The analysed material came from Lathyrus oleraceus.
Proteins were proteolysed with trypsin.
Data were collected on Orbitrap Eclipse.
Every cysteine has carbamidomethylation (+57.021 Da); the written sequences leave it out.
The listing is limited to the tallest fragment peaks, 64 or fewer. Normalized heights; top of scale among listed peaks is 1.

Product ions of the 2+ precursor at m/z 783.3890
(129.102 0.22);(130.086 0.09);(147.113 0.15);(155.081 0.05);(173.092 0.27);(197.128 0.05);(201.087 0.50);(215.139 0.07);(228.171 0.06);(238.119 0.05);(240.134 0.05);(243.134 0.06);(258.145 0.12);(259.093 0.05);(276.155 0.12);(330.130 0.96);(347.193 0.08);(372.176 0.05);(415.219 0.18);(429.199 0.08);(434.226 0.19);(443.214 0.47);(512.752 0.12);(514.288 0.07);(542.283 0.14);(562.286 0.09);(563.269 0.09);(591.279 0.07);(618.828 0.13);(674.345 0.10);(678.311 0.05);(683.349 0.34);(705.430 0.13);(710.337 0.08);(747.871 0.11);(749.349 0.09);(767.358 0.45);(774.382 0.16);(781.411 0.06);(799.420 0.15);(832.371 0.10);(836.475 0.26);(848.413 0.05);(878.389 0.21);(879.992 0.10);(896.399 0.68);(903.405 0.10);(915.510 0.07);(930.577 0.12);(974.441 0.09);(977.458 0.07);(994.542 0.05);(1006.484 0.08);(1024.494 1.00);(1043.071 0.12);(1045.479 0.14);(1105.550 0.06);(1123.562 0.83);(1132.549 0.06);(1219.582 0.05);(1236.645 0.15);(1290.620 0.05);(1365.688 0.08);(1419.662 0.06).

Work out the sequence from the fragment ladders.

The 2+ precursor ion, m/z 783.3890, has neutral mass 1564.763 Da.

With water plus a proton (19.018) as the starting point, the y ladder from the C-terminus reads:
y1 147.113: +128.095 = K
y2 276.155: +129.042 = E
y3 347.193: +71.038 = A
y4 434.226: +87.033 = S
y5 563.269: +129.043 = E
y6 710.337: +147.068 = F
y7 767.358: +57.021 = G
y8 896.399: +129.041 = E
y9 1024.494: +128.095 = K
y10 1123.562: +99.068 = V
y11 1236.645: +113.083 = L/I
y12 1365.688: +129.043 = E
Going from the last y ion to the whole peptide (MH+): 200.08 = a gap (could be A + E, in either order)

b series (read from the N-terminus; start 1.007, a proton):
b2 201.087: +200.080 = a gap (could be A + E, in either order)
b3 330.130: +129.043 = E
b4 443.214: +113.084 = L/I
b5 542.283: +99.069 = V
b7 799.420: +257.137 = a gap (could be E + K, or R + T, in either order)
b(n) 1132.549: +333.129 = a gap (could be F + W, or M(+15.99) + W, in either order)
b(n) 1219.582: +87.033 = S
b(n) 1290.620: +71.038 = A
b(n) 1419.662: +129.042 = E
Going from the last b ion to the whole peptide (MH+ minus water): 128.10 = K

From these steps alone: <gap 200.080>ELVKEGFESAEK. Read L as L or I.

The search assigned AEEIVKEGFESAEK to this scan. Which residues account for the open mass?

Gap 200.080 -> AE (200.080)
Total: 1564.762 Da calculated, 1564.763 Da from the precursor.

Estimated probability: 99%
Ions assigned: 147.113: y1, 276.155: y2, 347.193: y3, 434.226: y4, 563.269: y5, 710.337: y6, 767.358: y7, 896.399: y8, 1024.494: y9, 512.752: y9 2+, 1123.562: y10, 562.286: y10 2+, 1236.645: y11, 618.828: y11 2+, 1365.688: y12, 683.349: y12 2+, 747.871: y13 2+, 201.087: b2, 330.130: b3, 443.214: b4, 542.283: b5, 799.420: b7, 1132.549: b10, 1219.582: b11, 1290.620: b12, 1419.662: b13, 129.102: y1-H2O, 130.086: y1-NH3, 258.145: y2-H2O, 749.349: y7-H2O, 878.389: y8-H2O, 1006.484: y9-H2O, 1105.550: y10-H2O, 674.345: y12-H2O 2+, 781.411: b7-H2O, 173.092: a2, 415.219: a4, 514.288: a5, 774.382: precursor-H2O 2+, 215.139: internal EI-CO, 228.171: internal VK, 243.134: internal EI, 259.093: internal EE, 372.176: internal EEI